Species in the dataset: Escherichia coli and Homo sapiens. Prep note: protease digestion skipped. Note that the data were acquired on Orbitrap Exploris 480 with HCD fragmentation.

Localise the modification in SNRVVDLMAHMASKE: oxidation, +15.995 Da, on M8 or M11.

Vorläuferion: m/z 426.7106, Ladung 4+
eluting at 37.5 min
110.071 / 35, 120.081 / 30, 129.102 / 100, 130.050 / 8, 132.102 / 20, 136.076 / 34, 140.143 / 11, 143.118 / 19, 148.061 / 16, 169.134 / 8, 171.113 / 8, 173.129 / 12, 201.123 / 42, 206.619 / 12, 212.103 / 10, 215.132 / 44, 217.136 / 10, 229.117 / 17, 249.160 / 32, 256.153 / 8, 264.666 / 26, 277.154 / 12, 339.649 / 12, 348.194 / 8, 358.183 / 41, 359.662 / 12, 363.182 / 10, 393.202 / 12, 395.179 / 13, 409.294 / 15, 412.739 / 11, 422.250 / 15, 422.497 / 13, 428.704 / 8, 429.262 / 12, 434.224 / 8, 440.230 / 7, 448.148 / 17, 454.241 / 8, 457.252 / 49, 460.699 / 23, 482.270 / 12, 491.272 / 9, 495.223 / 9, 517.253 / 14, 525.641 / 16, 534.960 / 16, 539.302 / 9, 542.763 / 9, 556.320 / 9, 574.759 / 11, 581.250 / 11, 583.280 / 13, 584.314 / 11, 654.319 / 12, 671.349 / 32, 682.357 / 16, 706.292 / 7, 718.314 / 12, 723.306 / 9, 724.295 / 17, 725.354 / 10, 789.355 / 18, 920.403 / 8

M11 accounts for y7++ at 395.179, y6 at 718.314 and y7 at 789.355, which M8 cannot do. Assigned site M11: SNRVVDLMAHM(ox)ASKE.

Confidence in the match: 0.99
Ion assignments:
  110.071 immonium H
  130.050 y1-H2O
  148.061 y1
  358.183 b3
  359.662 y6++
  363.182 y3
  395.179 y7++
  428.704 y8-CH4SO++
  434.224 y4
  440.230 b4-NH3
  457.252 b4
  460.699 y8++
  517.253 y9++
  539.302 b5-NH3
  556.320 b5
  574.759 y10++
  581.250 y5
  654.319 b6-NH3
  671.349 b6
  718.314 y6
  725.354 y7-CH4SO
  789.355 y7
  920.403 y8